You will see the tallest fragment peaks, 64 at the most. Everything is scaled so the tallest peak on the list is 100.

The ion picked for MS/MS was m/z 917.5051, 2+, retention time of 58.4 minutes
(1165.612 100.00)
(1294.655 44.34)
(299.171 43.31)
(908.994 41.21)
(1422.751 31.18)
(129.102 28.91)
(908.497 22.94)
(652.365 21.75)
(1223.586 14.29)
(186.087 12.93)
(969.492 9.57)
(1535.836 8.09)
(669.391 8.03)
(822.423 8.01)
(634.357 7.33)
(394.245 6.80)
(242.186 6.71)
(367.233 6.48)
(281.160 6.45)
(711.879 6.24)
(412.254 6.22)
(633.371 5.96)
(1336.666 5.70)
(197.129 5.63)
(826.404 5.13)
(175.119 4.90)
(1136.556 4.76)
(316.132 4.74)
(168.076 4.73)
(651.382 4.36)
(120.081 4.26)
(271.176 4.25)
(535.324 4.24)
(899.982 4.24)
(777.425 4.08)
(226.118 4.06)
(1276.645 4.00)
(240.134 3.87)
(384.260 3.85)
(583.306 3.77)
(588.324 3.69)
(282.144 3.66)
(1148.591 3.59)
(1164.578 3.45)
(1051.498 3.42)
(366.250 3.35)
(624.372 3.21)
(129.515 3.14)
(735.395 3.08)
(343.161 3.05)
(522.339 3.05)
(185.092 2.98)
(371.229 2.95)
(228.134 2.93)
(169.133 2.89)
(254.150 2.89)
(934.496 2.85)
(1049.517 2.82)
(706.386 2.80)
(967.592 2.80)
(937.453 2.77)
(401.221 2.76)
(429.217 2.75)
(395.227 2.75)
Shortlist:
1) QGLIKEPVFSFWLNR: firm
Precursor mass error: +1.0 ppm; Cleavages seen: 10 of 14; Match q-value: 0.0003; Neutral mass: 1832.996 Da; Order taken from the database: Q1-G2, P7-V8, W12-N14
Interpreted peaks: imm F 120.08 | b2-H2O 168.08 | internal PV-CO 169.13 | y1 175.12 | b2 186.09 | internal PV 197.13 | internal LN 228.13 | internal IK 242.19 | a3 271.18 | b3-H2O 281.16 | b3-NH3 282.14 | b3 299.17 | internal IKE 371.23 | a4 384.26 | b4-H2O 394.25 | b4-NH3 395.23 | b4 412.25 | b5-H2O 522.34 | y9^2 583.31 | y4 588.32 | b6-H2O 651.38 | b6-NH3 652.37 | b6 669.39 | y11^2 711.88 | y5 735.40 | y6 822.42 | prec-H2O^2 908.50 | prec-NH3^2 908.99 | y7 969.49 | y9-NH3 1148.59 | y9 1165.61 | y10-H2O 1276.65 | y10 1294.66 | y11 1422.75 | y12 1535.84
Probable co-eluting peptide: IAPSMLSSDFANLAAEAK [z=2] - y9 934.50 | y10 1049.52 | y11 1136.56 | y12 1223.59 | y13 1336.67

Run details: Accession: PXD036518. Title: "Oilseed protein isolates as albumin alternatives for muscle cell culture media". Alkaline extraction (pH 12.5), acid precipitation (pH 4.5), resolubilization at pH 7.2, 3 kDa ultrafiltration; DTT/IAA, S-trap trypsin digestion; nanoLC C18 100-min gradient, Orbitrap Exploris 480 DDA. Experimental condition: organism: Brassica napus; material: rapeseed protein isolate; extract: alkaline extraction, acid precipitation, soluble at pH 7.2, ultrafiltration 3 kDa. The digestion used trypsin. Data were collected with HCD fragmentation on Orbitrap Exploris 480.